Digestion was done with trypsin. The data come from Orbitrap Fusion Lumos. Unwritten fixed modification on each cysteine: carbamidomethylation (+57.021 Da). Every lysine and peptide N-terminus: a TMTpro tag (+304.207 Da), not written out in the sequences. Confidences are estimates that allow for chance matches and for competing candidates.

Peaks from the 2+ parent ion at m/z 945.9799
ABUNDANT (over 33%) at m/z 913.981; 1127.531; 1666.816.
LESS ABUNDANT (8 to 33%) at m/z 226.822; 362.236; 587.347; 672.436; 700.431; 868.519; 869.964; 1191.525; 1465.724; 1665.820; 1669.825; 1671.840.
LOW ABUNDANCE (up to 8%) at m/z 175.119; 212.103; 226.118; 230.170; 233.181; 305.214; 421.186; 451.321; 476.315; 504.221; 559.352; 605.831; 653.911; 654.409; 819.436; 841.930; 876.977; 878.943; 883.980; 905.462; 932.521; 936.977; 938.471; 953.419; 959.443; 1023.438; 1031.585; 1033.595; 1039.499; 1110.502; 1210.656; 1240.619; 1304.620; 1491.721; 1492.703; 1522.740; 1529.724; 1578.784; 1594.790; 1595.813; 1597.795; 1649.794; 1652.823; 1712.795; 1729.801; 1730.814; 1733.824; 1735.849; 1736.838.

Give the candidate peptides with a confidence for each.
{"GPQLPAPNMLM[+15.9949]MDR": "fairly high", "GPQLPAPNMLMM[+15.9949]DR": "very low"}

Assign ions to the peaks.
ion	m/z
p-CH4SO^2	913.981
y10-CH4SO	1127.531
b4	700.431
b3	587.347
b1	362.236
a4	672.436
y10	1191.525
y13-CH4SO	1465.724
b6	868.519
y1	175.119
y11-CH4SO	1240.619
y8-CH4SO	959.443
a3	559.352
intact tag	305.214
p-H2O^2	936.977
b9	1210.656
y3	421.186
y13	1529.724
y8	1023.438
y11	1304.620
y4-CH4SO	504.221

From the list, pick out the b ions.
b1, b3, b4, b6 and b9.

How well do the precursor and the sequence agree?
Using the theoretical m/z of 945.9816, one obtains an error of -1.8 ppm.

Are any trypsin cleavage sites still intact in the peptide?
The peptide contains none.